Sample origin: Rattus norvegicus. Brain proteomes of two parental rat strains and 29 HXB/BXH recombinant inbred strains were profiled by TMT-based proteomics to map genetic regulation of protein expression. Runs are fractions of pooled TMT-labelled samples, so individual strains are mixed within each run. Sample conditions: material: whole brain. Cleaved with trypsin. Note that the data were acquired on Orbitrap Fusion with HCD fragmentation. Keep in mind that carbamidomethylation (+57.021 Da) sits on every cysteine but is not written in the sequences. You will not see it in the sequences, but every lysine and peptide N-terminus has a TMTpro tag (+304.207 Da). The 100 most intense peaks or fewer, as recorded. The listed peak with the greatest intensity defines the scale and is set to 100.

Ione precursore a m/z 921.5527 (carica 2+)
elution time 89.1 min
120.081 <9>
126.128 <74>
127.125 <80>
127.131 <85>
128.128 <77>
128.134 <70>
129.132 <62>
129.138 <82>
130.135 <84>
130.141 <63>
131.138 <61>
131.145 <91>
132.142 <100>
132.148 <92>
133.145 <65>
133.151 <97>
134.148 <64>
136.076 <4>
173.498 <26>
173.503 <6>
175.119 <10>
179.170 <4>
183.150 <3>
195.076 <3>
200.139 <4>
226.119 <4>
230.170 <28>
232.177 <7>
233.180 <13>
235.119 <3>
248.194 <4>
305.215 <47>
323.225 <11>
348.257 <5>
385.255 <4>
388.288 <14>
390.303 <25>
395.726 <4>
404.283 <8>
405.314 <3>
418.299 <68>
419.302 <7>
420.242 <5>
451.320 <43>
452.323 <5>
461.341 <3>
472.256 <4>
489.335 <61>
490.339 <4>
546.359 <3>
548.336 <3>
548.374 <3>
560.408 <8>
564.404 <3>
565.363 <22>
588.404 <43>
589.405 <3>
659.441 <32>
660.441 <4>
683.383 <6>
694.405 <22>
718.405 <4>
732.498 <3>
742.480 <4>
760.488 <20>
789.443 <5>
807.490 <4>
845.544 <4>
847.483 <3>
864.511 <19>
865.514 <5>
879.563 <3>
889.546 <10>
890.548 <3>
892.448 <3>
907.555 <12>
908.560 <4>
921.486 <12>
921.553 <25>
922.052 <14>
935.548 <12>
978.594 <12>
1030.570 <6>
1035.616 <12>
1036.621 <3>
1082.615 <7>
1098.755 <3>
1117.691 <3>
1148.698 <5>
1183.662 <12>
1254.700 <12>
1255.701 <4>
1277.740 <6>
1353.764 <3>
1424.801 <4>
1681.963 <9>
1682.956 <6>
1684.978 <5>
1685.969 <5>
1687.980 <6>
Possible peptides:
1. LAVATFAGIENK | firm, 99%
Modifications: only the fixed ones; Precursor mass error: +0.0 ppm; Source protein: Electrogenic aspartate/glutamate antiporter SLC25A13, mitochondrial (Slc25a13, F1LZW6); Position in protein: 643-654; Measured neutral mass: 1841.091 Da
Peak identities: y1+ at 451.32, y2+ at 565.36, y3+ at 694.41, y4+ at 807.49, y5+ at 864.51, y6+ at 935.55, y7+ at 1082.62, y8+ at 1183.66, y9+ at 1254.70, y10+ at 1353.76, y11+ at 1424.80, b1+ at 418.30, b2+ at 489.34, b3+ at 588.40, b4+ at 659.44, b5+ at 760.49, b6+ at 907.56, b7+ at 978.59, b8+ at 1035.62, b9+ at 1148.70, b10+ at 1277.74, y2-NH3+ at 548.34, y5-NH3+ at 847.48, b5-H2O+ at 742.48, b6-H2O+ at 889.55, a1+ at 390.30, a2+ at 461.34, a3+ at 560.41, a5+ at 732.50, a6+ at 879.56, precursor++ at 921.55, immonium F at 120.08, tag ion at 305.22, tag reporter at 126.13, tag reporter at 127.13, tag reporter at 127.13, tag reporter at 128.13, tag reporter at 128.13, tag reporter at 129.13, tag reporter at 129.14, tag reporter at 130.14, tag reporter at 130.14, tag reporter at 131.14, tag reporter at 131.15, tag reporter at 132.14, tag reporter at 132.15, tag reporter at 133.15, tag reporter at 133.15, tag reporter at 134.15, b1+ iso1 at 419.30, y1+ iso1 at 452.32, b2+ iso1 at 490.34, b3+ iso1 at 589.41, b4+ iso1 at 660.44, y5+ iso1 at 865.51, b6-H2O+ iso1 at 890.55, b6+ iso1 at 908.56, precursor++ iso1 at 922.05, b8+ iso1 at 1036.62, y9+ iso1 at 1255.70